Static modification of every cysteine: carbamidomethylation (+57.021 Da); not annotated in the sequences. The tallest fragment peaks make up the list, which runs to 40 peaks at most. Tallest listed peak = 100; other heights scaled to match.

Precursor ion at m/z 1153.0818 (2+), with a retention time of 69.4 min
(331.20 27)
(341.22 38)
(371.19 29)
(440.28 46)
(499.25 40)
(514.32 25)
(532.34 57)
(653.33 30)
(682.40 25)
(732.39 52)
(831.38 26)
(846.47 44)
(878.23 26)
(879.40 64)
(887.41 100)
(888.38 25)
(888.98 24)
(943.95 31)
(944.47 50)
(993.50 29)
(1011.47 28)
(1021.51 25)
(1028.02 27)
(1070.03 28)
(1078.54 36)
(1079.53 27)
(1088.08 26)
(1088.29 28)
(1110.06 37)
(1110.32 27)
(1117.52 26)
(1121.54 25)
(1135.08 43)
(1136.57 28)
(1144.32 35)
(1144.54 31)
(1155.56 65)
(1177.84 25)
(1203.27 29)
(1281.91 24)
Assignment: GLGLVYELGNEQDQQELVSTL
Reliability: uncertain
Lower-ranked matches: -
Measured neutral mass: 2304.149 Da
Interpreted peaks: 341.22 [b4] | 440.28 [b5] | 514.32 [y5-H2O] | 532.34 [y5] | 732.39 [b7]

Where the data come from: This sample is of Homo sapiens origin. For digestion, trypsin was used.